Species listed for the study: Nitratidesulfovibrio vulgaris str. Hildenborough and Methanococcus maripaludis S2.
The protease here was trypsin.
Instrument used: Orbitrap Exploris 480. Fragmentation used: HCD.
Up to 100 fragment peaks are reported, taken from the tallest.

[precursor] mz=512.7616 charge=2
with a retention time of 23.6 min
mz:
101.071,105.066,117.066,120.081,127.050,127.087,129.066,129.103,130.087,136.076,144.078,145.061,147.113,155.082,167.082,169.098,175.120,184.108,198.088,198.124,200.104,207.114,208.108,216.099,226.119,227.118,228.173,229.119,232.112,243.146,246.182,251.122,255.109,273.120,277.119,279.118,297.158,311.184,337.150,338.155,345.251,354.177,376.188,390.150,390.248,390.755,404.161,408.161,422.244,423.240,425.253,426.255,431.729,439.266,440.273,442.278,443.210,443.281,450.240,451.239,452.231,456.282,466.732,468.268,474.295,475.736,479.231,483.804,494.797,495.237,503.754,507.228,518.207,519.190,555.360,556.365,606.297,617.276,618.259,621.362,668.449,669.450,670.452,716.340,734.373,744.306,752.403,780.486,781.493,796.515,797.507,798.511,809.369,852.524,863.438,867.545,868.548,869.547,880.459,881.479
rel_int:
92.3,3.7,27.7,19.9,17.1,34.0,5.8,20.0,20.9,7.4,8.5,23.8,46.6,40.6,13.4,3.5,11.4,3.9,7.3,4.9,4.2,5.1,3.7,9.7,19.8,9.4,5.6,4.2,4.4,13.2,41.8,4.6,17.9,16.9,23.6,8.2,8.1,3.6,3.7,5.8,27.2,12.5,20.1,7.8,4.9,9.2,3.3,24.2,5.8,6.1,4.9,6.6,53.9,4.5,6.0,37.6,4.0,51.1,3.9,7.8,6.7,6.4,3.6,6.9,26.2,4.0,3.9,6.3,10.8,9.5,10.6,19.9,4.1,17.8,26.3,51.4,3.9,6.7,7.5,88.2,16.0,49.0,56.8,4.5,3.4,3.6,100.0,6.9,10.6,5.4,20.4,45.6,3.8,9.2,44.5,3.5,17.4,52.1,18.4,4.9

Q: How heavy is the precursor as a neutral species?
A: 1023.509 Da, which is the difference m/z − 1.00728 multiplied by 2.

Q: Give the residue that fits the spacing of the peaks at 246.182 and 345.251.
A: With a residue mass of 99.068, valine (V) matches the gap of 99.069.

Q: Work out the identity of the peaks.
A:
101.071 → Imm-Q
117.066 → a2
120.081 → Imm-F
127.050 → b2-H2O
129.103 → y1-H2O
130.087 → y1-NH3
145.061 → b2
147.113 → y1
228.173 → y2-H2O
246.182 → y2
255.109 → b3-H2O
273.120 → b3
311.184 → y5++
345.251 → y3
376.188 → internal FEV
390.150 → internal MFE-H2O
404.161 → b4
408.161 → internal MFE
431.729 → y7-H2O++
456.282 → y4-H2O
474.295 → y4
475.736 → y8-NH3++
503.754 → precursor-H2O++
507.228 → internal MFEV
621.362 → y5
752.403 → y6
863.438 → y7-NH3
880.459 → y7

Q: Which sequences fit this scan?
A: {"GSQMFEVVK": "almost certain"}
Likely also present: GPAQIIPAVR (2+, m/z 511.31): b2 155.082, y1 175.120, b3 226.119, b4 354.177, y4 442.278, y5 555.360, y6 668.449, y8 867.545